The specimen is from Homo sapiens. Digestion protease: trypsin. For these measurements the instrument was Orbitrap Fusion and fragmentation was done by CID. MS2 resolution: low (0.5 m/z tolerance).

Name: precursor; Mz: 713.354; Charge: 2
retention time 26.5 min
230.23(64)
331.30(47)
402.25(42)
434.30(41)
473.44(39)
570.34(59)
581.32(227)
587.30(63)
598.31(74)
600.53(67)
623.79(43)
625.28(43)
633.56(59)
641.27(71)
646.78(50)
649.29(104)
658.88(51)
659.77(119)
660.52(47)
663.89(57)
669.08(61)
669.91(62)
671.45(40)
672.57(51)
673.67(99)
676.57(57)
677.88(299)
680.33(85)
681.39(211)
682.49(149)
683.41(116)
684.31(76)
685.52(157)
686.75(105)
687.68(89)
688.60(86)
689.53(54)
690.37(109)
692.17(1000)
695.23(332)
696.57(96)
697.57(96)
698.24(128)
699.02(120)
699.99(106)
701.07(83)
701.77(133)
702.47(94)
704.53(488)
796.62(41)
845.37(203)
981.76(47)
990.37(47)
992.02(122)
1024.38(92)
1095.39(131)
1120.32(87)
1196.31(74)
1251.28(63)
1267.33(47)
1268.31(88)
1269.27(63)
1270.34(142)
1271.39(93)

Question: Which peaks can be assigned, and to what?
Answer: 434.30 = y4, 581.32 = y5, 1024.38 = y9, 1095.39 = y10, 331.30 = b1, 402.25 = b2, 587.30 = b4, 845.37 = b6, 1120.32 = b9, 692.17 = y6-H2O, 570.34 = b4-NH3, 698.24 = b5-H2O, 704.53 = precursor-H2O++

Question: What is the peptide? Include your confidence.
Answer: (+229.16)-TAGQEEFGAMR
Match probability: 0.99

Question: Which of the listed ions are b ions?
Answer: b1, b2, b4, b6 and b9.

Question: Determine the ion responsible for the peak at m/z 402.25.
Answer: m/z 402.25, ion b2, the first 2 residues (TA), charge 1+.

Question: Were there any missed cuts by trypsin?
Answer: There are none.